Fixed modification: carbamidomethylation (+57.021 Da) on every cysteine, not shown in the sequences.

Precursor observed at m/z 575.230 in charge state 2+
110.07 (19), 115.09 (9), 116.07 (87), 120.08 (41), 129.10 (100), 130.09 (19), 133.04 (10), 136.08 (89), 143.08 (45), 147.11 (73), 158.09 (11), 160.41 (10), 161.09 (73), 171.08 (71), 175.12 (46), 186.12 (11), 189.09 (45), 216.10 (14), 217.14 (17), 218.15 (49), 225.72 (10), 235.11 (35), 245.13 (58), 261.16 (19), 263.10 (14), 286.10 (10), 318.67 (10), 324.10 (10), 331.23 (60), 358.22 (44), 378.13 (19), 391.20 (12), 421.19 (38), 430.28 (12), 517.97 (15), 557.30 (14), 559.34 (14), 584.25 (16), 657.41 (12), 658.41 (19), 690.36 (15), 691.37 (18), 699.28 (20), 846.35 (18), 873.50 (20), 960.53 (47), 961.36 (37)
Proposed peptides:
  STDFDYCNK [99%]
Elemental formula: C48H68N12O19S; Calculated mass: 1148.4444 Da; Intensity explained: 48%; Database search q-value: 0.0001; Protein match: MD-2-related lipid-recognition domain-containing protein (LOC101249001, A0A3Q7E8A8); Location: 27-35; Organism: Solanum lycopersicum; Precursor neutral mass: 1148.445 Da
Assigned peaks:
110.07 19 ?
115.09 9 ?
116.07 87 ?
120.08 41 immonium F
129.10 100 y1-H2O
130.09 19 y1-NH3
133.04 10 immonium C(cam)
136.08 89 immonium Y
143.08 45 ?
147.11 73 y1
158.09 11 ?
160.41 10 ?
161.09 73 a2
171.08 71 b2-H2O
175.12 46 ?
186.12 11 ?
189.09 45 b2
216.10 14 ?
217.14 17 ?
218.15 49 ?
225.72 10 ?
235.11 35 ?
245.13 58 ?
261.16 19 y2
263.10 14 ?
286.10 10 b3-H2O
318.67 10 ?
324.10 10 ?
331.23 60 ?
358.22 44 ?
378.13 19 DFD internal
391.20 12 ?
421.19 38 y3
430.28 12 ?
517.97 15 ?
557.30 14 ?
559.34 14 ?
584.25 16 y4
657.41 12 ?
658.41 19 ?
690.36 15 ?
691.37 18 ?
699.28 20 y5
846.35 18 y6
873.50 20 ?
960.53 47 ?
961.36 37 y7

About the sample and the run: The sample comes from Solanum lycopersicum. Sample details: strain: Micro-Tom; material: stamens from 10 mm floral buds. Digestion: trypsin. Mass spectrometer: Q Exactive.